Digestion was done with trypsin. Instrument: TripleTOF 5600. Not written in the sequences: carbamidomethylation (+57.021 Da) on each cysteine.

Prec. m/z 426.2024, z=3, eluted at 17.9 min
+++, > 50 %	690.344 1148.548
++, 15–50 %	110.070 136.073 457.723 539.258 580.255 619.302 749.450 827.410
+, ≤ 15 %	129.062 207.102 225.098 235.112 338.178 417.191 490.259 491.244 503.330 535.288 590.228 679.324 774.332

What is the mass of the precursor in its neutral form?
The value is 1275.585 Da, the product of (m/z − 1.00728) and 3.

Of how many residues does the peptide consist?
12 amino acid residues.

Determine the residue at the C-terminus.
Arginine, i.e. R.

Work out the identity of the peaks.
H immonium at 110.070, SH internal at 225.098, AY internal at 235.112, y_8^2 at 457.723, y_4 at 490.259, y_9^2 at 539.258, y_5 at 619.302, y_6 at 690.344, y_7 at 827.410, y_10 at 1148.548

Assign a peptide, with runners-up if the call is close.
  GAAYSHAEDSIR: 99%

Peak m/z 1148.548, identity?
m/z 1148.548, ion y_10, the last 10 residues (AYSHAEDSIR), charge 1+.